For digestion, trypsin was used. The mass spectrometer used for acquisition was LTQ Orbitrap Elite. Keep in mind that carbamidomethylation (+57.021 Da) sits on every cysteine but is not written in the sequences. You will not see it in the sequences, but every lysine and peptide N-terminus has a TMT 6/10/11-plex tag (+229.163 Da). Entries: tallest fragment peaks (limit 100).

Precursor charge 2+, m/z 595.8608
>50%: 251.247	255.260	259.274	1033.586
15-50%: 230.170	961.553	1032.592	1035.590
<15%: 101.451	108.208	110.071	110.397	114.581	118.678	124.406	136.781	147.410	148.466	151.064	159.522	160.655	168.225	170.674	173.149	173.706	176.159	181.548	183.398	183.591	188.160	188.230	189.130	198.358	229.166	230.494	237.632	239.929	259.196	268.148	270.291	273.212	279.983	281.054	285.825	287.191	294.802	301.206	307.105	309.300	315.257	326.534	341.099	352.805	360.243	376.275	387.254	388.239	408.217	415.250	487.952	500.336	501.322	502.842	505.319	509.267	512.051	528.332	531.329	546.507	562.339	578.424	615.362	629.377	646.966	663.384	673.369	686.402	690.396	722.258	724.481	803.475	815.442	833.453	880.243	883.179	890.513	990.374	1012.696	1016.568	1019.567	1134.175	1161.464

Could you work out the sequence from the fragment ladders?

Precursor at m/z 595.8608 and 2+, hence neutral mass 1189.707 Da.

Beginning at water plus a proton (19.018), read the y ions from the C-terminus:
y1 376.275: +357.257 = K(+229.16)
y2 505.319: +129.044 = E
y3 562.339: +57.020 = G
y4 690.396: +128.057 = Q
y5 803.475: +113.079 = L/I
y6 890.513: +87.038 = S
Delta mass, final y ion to intact peptide (MH+): 300.20 = A with the terminal +229.16

b ladder from the N-terminus, baseline proton = 1.007:
b1 301.206: +300.199 = A with the terminal +229.16
b2 388.239: +87.033 = S
b3 501.322: +113.083 = L/I
b4 629.377: +128.055 = Q
b5 686.402: +57.025 = G
b6 815.442: +129.040 = E
(MH+ - H2O) less the final b ion: 357.26 = K(+229.16)

The spectrum is assigned to ASLQGEK, calculated mass 1189.707 Da. The ladders do not distinguish L from I.

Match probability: 99%
Assignments:
* 230.170 = tag ion
* 273.212 = a(1)
* 301.206 = b(1)
* 360.243 = a(2)
* 376.275 = y(1)
* 388.239 = b(2)
* 501.322 = b(3)
* 505.319 = y(2)
* 562.339 = y(3)
* 629.377 = b(4)
* 673.369 = y(4)-NH3
* 686.402 = b(5)
* 690.396 = y(4)
* 803.475 = y(5)
* 815.442 = b(6)
* 890.513 = y(6)